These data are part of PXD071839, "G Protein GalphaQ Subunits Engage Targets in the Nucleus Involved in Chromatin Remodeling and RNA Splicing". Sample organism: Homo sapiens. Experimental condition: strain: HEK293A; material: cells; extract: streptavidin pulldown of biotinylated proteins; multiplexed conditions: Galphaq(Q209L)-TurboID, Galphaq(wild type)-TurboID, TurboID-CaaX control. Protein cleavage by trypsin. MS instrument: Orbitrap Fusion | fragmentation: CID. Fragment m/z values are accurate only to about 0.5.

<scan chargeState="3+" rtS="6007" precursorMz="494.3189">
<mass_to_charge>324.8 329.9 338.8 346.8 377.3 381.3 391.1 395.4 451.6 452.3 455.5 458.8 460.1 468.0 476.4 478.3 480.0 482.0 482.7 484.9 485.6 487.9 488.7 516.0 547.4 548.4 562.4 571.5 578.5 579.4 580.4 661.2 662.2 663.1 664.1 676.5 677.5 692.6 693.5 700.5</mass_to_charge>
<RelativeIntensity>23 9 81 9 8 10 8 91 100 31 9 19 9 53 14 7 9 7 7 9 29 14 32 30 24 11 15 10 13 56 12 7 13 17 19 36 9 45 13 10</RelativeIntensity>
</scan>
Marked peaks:
ion	m/z
b_3(2+)	338.8
y_3(2+)	346.8
b_4(2+)	395.4
y_5(2+)	468.0
precursor-18(3+)	488.7
b_6(2+) or y_6-18(2+)	516.0
b_2	547.4
b_2+i	548.4
y_2-17	562.4
y_2	579.4
y_2+i	580.4
b_3	676.5
b_3+i	677.5
y_3	692.6
y_3+i	693.5
Match: K[+304.2071]NELLQK[+304.2071]
Assignment confidence: 60%
Other contenders: [+304.2071]-KNELLQK[+304.2071] 10%; something unlisted 30%
Neutral mass: 1479.935 Da